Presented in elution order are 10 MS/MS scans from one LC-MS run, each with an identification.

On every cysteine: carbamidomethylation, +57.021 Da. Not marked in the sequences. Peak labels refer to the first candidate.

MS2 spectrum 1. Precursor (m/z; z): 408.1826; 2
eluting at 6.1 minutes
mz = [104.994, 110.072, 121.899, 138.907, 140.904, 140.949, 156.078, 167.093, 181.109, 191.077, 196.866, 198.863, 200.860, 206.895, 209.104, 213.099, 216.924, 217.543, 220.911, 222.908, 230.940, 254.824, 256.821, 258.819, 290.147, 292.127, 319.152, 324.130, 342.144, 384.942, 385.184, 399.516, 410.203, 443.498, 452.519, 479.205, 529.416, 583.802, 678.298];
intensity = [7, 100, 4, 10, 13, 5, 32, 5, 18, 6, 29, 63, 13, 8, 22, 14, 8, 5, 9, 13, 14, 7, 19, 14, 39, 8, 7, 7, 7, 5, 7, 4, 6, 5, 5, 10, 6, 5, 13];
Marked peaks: 156.078 (y_1); 213.099 (y_2); 342.144 (y_3); 479.205 (y_4); 678.298 (y_6); 209.104 (b_2); 324.130 (y_3-H2O); 319.152 (b_3-H2O); 181.109 (a_2); 110.072 (Imm-H)
What it could be:
  HAQHEGH	99%
Theoretical neutral mass: 814.3470 Da
Mass error: +4.4 ppm
Intensity explained: 40%
Cleavages seen: 6 of 6
Precursor neutral mass: 814.351 Da

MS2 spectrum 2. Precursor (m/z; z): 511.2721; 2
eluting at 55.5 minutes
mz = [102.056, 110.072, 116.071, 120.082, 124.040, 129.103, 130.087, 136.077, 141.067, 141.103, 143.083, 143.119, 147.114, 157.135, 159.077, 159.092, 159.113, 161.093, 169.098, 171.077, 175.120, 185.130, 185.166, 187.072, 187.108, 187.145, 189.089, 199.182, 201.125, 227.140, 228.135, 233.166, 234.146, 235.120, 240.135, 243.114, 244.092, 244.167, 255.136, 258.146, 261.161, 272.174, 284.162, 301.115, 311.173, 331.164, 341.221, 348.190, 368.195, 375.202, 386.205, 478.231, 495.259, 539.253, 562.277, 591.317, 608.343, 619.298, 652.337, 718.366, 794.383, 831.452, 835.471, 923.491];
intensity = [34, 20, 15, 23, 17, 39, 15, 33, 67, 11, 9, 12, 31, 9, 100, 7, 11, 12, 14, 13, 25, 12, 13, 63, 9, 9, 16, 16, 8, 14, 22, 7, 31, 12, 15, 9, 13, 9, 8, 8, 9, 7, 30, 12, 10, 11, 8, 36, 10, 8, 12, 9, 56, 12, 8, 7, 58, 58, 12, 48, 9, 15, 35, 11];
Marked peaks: 147.114 (y_1); 234.146 (y_2); 348.190 (y_3); 495.259 (y_4); 608.343 (y_5); 835.471 (y_8); 187.072 (b_2); 244.092 (b_3); 301.115 (b_4); 129.103 (y_1-H2O); 130.087 (y_1-NH3); 331.164 (y_3-NH3); 478.231 (y_4-NH3); 591.317 (y_5-NH3); 159.077 (a_2); 228.135 (int GGI); 341.221 (int GGII); 375.202 (int IFN); 102.056 (Imm-E); 120.082 (Imm-F)
What it could be:
  GEGGIIFNSK	99%
Theoretical neutral mass: 1020.5240 Da
Mass error: +5.5 ppm
Intensity explained: 47%
Cleavages seen: 8 of 9
Precursor neutral mass: 1020.530 Da

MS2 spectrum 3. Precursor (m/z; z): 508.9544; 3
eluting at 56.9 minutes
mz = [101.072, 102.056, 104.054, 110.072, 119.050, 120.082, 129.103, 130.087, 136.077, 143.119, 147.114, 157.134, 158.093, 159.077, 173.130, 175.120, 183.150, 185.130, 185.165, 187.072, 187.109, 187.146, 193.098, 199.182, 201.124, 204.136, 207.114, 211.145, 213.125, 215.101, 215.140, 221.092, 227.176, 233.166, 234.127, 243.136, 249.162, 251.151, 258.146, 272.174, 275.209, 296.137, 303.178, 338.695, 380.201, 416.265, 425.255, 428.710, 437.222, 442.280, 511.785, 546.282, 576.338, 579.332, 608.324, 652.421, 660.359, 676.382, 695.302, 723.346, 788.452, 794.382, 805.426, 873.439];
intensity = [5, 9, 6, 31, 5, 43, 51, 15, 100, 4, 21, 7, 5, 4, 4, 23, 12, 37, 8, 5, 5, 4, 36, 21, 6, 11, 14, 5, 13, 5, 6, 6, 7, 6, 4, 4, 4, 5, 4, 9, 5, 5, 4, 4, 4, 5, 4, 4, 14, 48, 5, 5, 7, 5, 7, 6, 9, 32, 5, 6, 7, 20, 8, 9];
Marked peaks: 175.120 (y_1); 442.280 (y_4); 652.421 (y_6); 159.077 (b_2); 296.137 (b_3); 546.282 (b_5); 380.201 (b_7(2+)); 873.439 (b_8); 437.222 (b_8(2+)); 158.093 (y_1-NH3); 425.255 (y_4-NH3); 428.710 (b_8-NH3(2+)); 110.072 (Imm-H)
What it could be:
  GTHIHVNNPIPLGR	99%
Theoretical neutral mass: 1523.8321 Da
Mass error: +6.1 ppm
Intensity explained: 20%
Cleavages seen: 7 of 13
Precursor neutral mass: 1523.841 Da

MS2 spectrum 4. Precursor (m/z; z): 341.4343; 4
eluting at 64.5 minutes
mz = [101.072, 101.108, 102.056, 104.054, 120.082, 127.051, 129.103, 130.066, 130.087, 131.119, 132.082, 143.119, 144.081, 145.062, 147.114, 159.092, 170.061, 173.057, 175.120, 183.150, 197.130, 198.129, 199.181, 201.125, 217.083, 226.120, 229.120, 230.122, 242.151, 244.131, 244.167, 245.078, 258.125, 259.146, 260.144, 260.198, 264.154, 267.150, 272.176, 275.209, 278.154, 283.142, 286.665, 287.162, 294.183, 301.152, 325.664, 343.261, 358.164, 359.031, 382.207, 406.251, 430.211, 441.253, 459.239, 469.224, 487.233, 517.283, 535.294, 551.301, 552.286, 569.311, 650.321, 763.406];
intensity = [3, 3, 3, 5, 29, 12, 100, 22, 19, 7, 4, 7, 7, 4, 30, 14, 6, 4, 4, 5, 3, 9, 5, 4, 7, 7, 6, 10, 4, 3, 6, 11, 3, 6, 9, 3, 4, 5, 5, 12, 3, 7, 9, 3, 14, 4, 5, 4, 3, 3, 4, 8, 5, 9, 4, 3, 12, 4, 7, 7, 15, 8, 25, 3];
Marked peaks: 147.114 (y_1); 275.209 (y_2); 406.251 (y_3); 535.294 (y_4); 650.321 (y_5); 325.664 (y_5(2+)); 763.406 (y_6); 382.207 (y_6(2+)); 173.057 (b_2); 301.152 (b_3); 487.233 (b_4); 129.103 (y_1-H2O); 130.087 (y_1-NH3); 517.283 (y_4-H2O); 259.146 (y_4-H2O(2+)); 283.142 (b_3-H2O); 469.224 (b_4-H2O); 145.062 (a_2); 459.239 (a_4); 358.164 (int IDE); 430.211 (int DKW); 101.108 (Imm-K); 102.056 (Imm-E); 104.054 (Imm-M); 159.092 (Imm-W)
What it could be:
  GDKWIIDEMKK	99%
Theoretical neutral mass: 1361.7013 Da
Mass error: +5.0 ppm
Intensity explained: 51%
Cleavages seen: 9 of 10
Precursor neutral mass: 1361.708 Da

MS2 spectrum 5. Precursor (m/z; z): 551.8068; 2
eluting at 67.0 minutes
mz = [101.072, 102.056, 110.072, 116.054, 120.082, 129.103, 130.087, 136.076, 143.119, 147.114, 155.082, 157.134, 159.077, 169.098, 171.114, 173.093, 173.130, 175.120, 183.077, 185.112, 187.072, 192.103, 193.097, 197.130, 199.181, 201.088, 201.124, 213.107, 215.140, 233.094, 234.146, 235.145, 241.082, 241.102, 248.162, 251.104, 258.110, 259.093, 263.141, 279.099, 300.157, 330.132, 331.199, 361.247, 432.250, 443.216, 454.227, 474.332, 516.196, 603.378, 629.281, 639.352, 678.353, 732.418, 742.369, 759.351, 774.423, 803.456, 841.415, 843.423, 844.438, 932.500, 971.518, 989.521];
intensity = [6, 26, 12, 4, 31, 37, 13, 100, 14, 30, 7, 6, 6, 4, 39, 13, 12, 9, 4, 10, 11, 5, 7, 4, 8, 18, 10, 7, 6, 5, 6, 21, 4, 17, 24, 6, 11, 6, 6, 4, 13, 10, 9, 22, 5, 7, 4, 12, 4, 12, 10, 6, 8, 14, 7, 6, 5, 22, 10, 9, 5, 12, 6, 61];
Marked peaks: 147.114 (y_1); 248.162 (y_2); 361.247 (y_3); 474.332 (y_4); 603.378 (y_5); 732.418 (y_6); 803.456 (y_7); 932.500 (y_8); 989.521 (y_9); 171.114 (b_2); 300.157 (b_3); 629.281 (b_6); 742.369 (b_7); 129.103 (y_1-H2O); 130.087 (y_1-NH3); 971.518 (y_9-H2O); 143.119 (a_2); 258.110 (int GEA); 330.132 (int EAE); 443.216 (int AEEL); 102.056 (Imm-E)
What it could be:
  IGEAEELLTK	99%
Theoretical neutral mass: 1101.5918 Da
Mass error: +6.6 ppm
Intensity explained: 47%
Cleavages seen: 9 of 9
Precursor neutral mass: 1101.599 Da

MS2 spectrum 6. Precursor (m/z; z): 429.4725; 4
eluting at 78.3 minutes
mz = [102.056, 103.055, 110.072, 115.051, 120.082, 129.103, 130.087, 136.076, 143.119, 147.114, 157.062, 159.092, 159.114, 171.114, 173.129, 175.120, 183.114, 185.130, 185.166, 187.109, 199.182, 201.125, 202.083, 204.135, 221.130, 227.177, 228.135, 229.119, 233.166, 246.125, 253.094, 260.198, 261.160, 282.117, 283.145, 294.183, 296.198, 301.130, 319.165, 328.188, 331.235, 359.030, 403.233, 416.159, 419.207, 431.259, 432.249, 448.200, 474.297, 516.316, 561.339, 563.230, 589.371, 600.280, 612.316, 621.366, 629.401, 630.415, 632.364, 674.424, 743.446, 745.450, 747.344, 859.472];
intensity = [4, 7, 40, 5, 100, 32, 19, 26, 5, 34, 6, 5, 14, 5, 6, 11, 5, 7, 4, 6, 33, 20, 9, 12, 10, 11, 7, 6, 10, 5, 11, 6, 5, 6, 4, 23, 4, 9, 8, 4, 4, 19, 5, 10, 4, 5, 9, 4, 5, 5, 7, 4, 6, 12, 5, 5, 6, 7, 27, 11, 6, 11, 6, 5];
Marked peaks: 147.114 (y_1); 294.183 (y_2); 621.366 (y_5); 448.200 (b_3); 563.230 (b_4); 282.117 (b_4(2+)); 129.103 (y_1-H2O); 130.087 (y_1-NH3); 283.145 (a_2); 328.188 (int LVD); 416.159 (int YHD); 419.207 (int PPSH); 110.072 (Imm-H); 120.082 (Imm-F); 136.076 (Imm-Y)
What it could be:
  FYHDPPSHILVDFK	90%
Theoretical neutral mass: 1713.8515 Da
Mass error: +5.5 ppm
Intensity explained: 43%
Cleavages seen: 5 of 13
Precursor neutral mass: 1713.861 Da
Further peaks fit a co-eluting peptide: INLLLDR, charge 2, m/z 428.77; its peaks: 175.120 (y_1); 228.135 (b_2); 403.233 (y_3); 516.316 (y_4); 629.401 (y_5); 743.446 (y_6)

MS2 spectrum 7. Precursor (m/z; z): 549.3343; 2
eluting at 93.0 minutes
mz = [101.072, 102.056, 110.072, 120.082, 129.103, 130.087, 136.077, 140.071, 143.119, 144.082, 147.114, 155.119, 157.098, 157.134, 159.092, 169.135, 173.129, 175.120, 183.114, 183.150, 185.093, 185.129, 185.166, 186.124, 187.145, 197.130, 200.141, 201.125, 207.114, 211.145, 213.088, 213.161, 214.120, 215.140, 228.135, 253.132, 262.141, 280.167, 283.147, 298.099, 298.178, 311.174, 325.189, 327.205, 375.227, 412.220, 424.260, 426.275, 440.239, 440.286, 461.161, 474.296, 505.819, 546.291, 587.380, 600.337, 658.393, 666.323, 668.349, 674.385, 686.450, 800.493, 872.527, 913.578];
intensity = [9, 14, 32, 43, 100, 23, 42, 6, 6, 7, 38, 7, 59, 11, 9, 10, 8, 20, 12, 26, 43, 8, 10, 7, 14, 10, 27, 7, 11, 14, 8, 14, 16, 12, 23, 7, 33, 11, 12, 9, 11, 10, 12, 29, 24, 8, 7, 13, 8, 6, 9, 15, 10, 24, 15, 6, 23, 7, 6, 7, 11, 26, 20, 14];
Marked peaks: 147.114 (y_1); 262.141 (y_2); 375.227 (y_3); 474.296 (y_4); 587.380 (y_5); 686.450 (y_6); 800.493 (y_7); 913.578 (y_8); 505.819 (y_9(2+)); 185.093 (b_2); 298.178 (b_3); 412.220 (b_4); 129.103 (y_1-H2O); 130.087 (y_1-NH3); 280.167 (b_3-H2O); 157.098 (a_2); 325.189 (int PLN); 327.205 (int LNV); 424.260 (int PLNV); 426.275 (int NVLV); 440.286 (int LNVL)
What it could be:
  SPLNVLVIDK	99%
Theoretical neutral mass: 1096.6492 Da
Mass error: +4.4 ppm
Intensity explained: 46%
Cleavages seen: 9 of 9
Precursor neutral mass: 1096.654 Da

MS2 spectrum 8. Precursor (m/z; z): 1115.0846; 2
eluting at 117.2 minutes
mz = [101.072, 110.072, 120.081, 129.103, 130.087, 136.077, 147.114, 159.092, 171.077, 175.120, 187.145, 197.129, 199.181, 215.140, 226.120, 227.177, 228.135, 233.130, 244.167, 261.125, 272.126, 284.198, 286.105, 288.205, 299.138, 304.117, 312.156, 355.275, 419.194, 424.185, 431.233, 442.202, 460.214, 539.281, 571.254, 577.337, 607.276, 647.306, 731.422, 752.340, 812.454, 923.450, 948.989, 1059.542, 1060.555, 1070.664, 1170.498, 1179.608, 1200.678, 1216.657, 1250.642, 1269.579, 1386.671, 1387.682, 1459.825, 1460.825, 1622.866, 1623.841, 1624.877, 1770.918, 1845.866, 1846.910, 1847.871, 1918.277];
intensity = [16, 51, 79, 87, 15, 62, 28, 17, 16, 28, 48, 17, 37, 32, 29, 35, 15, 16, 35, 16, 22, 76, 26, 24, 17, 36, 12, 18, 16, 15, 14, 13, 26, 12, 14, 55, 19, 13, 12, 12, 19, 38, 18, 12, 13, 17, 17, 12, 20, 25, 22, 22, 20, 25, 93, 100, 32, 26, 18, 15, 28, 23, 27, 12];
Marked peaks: 147.114 (y_1); 244.167 (y_2); 1070.664 (y_10); 1459.825 (y_13); 304.117 (b_3); 607.276 (b_6); 129.103 (y_1-H2O); 130.087 (y_1-NH3); 171.077 (b_2-H2O); 286.105 (b_3-H2O); 272.126 (int DVG); 419.194 (int DVGF); 647.306 (int PYEGSI); 120.081 (Imm-F); 136.077 (Imm-Y); 1460.825 (y_13 13C)
What it could be:
  STDVGFYPYEGSIINLTKPK	90%
Theoretical neutral mass: 2228.1365 Da
Mass error: +8.1 ppm
Intensity explained: 37%
Cleavages seen: 6 of 19
Precursor neutral mass: 2228.155 Da

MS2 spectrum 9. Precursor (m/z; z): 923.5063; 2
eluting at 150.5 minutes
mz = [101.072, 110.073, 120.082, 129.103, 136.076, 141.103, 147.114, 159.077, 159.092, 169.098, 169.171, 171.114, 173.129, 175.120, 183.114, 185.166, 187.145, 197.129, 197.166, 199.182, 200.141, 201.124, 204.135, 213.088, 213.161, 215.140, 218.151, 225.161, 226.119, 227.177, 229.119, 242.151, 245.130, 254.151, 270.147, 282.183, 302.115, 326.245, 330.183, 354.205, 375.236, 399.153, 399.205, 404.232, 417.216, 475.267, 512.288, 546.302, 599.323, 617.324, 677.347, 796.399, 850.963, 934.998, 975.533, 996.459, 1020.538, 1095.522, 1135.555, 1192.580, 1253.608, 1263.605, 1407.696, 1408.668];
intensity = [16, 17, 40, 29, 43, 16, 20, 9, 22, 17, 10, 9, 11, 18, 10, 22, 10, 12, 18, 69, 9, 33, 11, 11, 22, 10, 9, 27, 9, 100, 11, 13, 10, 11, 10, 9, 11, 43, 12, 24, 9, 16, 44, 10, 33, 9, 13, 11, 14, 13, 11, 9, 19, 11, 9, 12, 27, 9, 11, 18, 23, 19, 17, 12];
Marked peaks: 147.114 (y_1); 218.151 (y_2); 404.232 (y_3); 475.267 (y_4); 546.302 (y_5); 677.347 (y_6); 1020.538 (y_9); 227.177 (b_2); 326.245 (b_3); 129.103 (y_1-H2O); 200.141 (y_2-H2O); 201.124 (y_2-NH3); 199.182 (a_2); 120.082 (Imm-F); 159.092 (Imm-W)
What it could be:
  IIVLSANDPFVMAAWAK	99%
Theoretical neutral mass: 1844.9859 Da
Mass error: +6.6 ppm
Intensity explained: 37%
Cleavages seen: 9 of 16
Precursor neutral mass: 1844.998 Da

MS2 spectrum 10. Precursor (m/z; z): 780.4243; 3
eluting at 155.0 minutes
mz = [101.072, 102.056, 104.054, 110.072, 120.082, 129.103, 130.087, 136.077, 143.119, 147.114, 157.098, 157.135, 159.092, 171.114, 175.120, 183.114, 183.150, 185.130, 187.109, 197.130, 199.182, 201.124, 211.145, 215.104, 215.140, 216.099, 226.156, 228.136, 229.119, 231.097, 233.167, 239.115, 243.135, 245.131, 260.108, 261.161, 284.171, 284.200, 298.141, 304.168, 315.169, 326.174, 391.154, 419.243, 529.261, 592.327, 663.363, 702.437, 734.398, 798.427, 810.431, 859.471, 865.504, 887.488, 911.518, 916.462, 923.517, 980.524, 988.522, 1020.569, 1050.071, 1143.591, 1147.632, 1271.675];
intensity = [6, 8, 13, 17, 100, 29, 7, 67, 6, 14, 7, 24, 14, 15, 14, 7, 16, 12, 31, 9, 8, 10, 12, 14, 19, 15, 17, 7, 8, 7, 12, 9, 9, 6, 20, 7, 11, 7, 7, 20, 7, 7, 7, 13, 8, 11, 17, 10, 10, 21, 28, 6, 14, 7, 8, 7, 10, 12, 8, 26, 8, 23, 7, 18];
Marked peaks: 175.120 (y_1); 592.327 (y_5); 663.363 (y_6); 810.431 (y_7); 923.517 (y_8); 1020.569 (y_9); 243.135 (b_2); 326.174 (b_3-H2O); 102.056 (a_1); 215.140 (a_2); 734.398 (int PKPFTY); 120.082 (Imm-F); 136.077 (Imm-Y)
What it could be:
  ELTELPKPFTYPLFAVNFGR	90%
Theoretical neutral mass: 2338.2362 Da
Mass error: +6.4 ppm
Intensity explained: 35%
Cleavages seen: 7 of 19
Precursor neutral mass: 2338.251 Da

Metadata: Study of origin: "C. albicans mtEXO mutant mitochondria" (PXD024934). In terms of species, the sample is from Candida albicans. Recorded for this sample: material: isolated mitochondria; extract: FASP trypsin digest. The digest was prepared with trypsin. Fragmentation by HCD; spectra measured on LTQ Orbitrap Elite.